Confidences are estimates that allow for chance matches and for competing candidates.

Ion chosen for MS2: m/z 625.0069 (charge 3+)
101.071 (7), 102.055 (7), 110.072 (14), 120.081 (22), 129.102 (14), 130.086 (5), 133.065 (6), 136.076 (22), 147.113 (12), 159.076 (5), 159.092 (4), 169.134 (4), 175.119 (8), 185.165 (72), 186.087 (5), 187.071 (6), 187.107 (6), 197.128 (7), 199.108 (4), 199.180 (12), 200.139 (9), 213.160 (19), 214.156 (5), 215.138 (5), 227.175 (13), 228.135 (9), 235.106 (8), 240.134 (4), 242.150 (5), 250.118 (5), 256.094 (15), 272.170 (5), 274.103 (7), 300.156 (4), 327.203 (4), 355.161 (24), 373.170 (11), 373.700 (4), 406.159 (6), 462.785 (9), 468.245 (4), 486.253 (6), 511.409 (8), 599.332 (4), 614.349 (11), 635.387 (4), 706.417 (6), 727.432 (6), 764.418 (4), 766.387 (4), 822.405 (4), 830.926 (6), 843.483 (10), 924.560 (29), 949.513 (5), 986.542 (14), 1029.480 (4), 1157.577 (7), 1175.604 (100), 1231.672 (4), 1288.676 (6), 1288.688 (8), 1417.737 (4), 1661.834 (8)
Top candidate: VLN[Deamidated]ASVIPEGQFIDNKK
Match probability: 0.60
Close rivals: something else [0.40]
Peak labels:
101.071 7 immonium Q
102.055 7 immonium E
110.072 14 ?
120.081 22 immonium F
129.102 14 y1-H2O
130.086 5 y1-NH3
133.065 6 ?
136.076 22 ?
147.113 12 y1
159.076 5 int. AS
159.092 4 ?
169.134 4 ?
175.119 8 ?
185.165 72 a2
186.087 5 int. GQ
187.071 6 int. N[Deamidated]A
187.107 6 int. SV
197.128 7 ?
199.108 4 ?
199.180 12 ?
200.139 9 ?
213.160 19 b2
214.156 5 ?
215.138 5 ?
227.175 13 ?
228.135 9 ?
235.106 8 ?
240.134 4 ?
242.150 5 ?
250.118 5 ?
256.094 15 int. N[Deamidated]AS-H2O
272.170 5 ?
274.103 7 int. N[Deamidated]AS
300.156 4 int. LN[Deamidated]A
327.203 4 ?
355.161 24 ?
373.170 11 int. N[Deamidated]ASV
373.700 4 ?
406.159 6 ?
462.785 9 ?
468.245 4 b5-H2O
486.253 6 b5
511.409 8 ?
599.332 4 ?
614.349 11 ?
635.387 4 ?
706.417 6 ?
727.432 6 ?
764.418 4 y6
766.387 4 ?
822.405 4 y15-NH3(2+)
830.926 6 y15(2+)
843.483 10 ?
924.560 29 ?
949.513 5 y8
986.542 14 ?
1029.480 4 ?
1157.577 7 y10-H2O
1175.604 100 y10
1231.672 4 ?
1288.676 6 ?
1288.688 8 y11
1417.737 4 ?
1661.834 8 ?

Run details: Organism: Danio rerio. Proteins were digested with trypsin. These spectra were measured on Q Exactive. The peak lists were processed by MaxQuant, which moves fragments of known charge to their 1+ m/z.